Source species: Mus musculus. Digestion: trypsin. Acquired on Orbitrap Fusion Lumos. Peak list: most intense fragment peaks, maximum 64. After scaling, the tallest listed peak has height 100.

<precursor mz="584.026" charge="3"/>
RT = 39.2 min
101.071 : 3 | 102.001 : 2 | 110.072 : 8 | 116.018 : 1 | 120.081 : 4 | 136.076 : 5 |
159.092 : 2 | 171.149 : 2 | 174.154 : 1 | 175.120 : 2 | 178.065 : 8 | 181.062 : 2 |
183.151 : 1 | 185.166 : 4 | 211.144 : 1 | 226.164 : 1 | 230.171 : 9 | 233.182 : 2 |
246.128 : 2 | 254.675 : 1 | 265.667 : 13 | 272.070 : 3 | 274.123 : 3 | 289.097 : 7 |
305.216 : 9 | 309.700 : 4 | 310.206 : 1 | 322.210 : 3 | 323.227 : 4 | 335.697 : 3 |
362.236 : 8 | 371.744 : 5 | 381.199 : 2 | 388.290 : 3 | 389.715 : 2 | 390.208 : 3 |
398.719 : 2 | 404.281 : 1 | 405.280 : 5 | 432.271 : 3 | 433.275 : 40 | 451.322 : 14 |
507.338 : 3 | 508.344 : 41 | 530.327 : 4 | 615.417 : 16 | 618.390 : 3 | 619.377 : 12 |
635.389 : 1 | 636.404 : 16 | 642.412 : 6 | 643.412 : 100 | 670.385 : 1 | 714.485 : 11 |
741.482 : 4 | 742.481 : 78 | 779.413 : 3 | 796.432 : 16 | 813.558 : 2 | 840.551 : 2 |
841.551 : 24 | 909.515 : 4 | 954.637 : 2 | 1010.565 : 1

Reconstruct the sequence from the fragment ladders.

Since the precursor at m/z 584.026 has charge 3+, its neutral mass is 1749.056 Da.

y ions: C-terminus first, starting mass water plus a proton (19.018):
y1 451.322: +432.304 = K(+304.21)
y2 508.344: +57.022 = G
y3 636.404: +128.060 = Q
y4 796.432: +160.028 = C(+57.02)
y5 909.515: +113.083 = L/I
Final y -> MH+: 840.55 = a stretch of undetermined residues

b ions read from the N-terminal end; the starting point is a proton (1.007):
b1 362.236: +361.229 = G with the terminal +304.21
b2 433.275: +71.039 = A
b3 530.327: +97.052 = P
b4 643.412: +113.085 = L/I
b5 742.481: +99.069 = V
b6 841.551: +99.070 = V
b7 954.637: +113.086 = L/I

Calculated mass 1749.047 Da; matched peptide [TMTpro]-GAPLVVIC[Carbamidomethyl]QGK[TMTpro]. The steps do not tell L from I, so the letters chosen there are not shown by the ladders.

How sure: 0.99
Annotated peaks: 643.41 b4 | 742.48 b5 | 508.34 y2 | 433.28 b2 | 841.55 b6 | 796.43 y4 | 636.40 y3 | 615.42 a4 | 451.32 y1 | 619.38 y3-NH3 | 714.49 a5 | 305.22 intact tag | 362.24 b1 | 289.10 int. C[Carbamidomethyl]Q | 405.28 a2 | 909.52 y5 | 530.33 b3 | 779.41 y4-NH3 | 101.07 imm(Q) | 390.21 y4-NH3++ | 618.39 y3-H2O | 274.12 int. IC[Carbamidomethyl] | 813.56 a6 | 954.64 b7 | 398.72 y4++ | 246.13 int. IC[Carbamidomethyl]-CO | 254.68 y2++ | 183.15 int. PL-CO | 226.16 y1++ | 211.14 int. PL